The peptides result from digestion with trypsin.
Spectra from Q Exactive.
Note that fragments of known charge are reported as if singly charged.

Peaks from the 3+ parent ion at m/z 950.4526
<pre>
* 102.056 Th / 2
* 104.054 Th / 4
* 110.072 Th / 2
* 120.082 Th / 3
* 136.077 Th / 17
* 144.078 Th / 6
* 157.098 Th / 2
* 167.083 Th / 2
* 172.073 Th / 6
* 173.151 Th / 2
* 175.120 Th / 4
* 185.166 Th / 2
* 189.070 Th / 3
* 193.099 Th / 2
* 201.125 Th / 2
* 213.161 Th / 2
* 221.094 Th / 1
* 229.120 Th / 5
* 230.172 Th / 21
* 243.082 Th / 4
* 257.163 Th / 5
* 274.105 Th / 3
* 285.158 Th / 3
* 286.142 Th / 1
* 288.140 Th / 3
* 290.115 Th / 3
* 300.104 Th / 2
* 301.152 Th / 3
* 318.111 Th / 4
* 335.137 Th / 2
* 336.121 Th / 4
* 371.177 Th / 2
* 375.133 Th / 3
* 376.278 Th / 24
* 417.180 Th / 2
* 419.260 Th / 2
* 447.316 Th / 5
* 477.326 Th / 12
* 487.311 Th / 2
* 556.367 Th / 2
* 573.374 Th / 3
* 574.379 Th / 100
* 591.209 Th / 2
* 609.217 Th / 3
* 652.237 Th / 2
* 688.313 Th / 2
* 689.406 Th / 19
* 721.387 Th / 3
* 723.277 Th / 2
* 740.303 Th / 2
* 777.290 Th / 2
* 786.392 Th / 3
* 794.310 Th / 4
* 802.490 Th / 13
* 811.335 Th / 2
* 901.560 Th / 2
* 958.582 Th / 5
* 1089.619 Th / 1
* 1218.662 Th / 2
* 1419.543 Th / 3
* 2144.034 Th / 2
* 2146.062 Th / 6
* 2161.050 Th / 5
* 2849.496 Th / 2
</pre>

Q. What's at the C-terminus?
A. K (lysine).

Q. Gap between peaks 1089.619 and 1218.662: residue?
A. gap=129.043; residue=glutamate (E); residue mass=129.043

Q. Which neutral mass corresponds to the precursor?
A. First m/z − 1.00728, then × 3: 2848.336 Da.

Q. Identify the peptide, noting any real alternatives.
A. GNYGYNAASGEYGDLVEMGVLDPTK(tmt)
Reliability: 0.99

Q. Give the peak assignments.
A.
102.056  imm E
104.054  imm M
136.077  imm Y
144.078  a2
157.098  internal GV
172.073  b2
185.166  internal LV-CO
189.070  internal MG
193.099  internal YG-CO
201.125  internal DL-CO
213.161  internal LV
221.094  internal YG
229.120  internal DL
230.172  whole tag
274.105  internal SGE
286.142  internal GDL
288.140  internal MGV
318.111  b3-NH3
335.137  b3
336.121  internal YGD
375.133  b4-NH3
376.278  y1
417.180  internal VEMG
477.326  y2
556.367  y3-H2O
574.379  y3
652.237  b6-NH3
689.406  y4
723.277  b7-NH3
740.303  b7
794.310  b8-NH3
802.490  y5
811.335  b8
901.560  y6
958.582  y7
1089.619  y8
1218.662  y9
1419.543  b14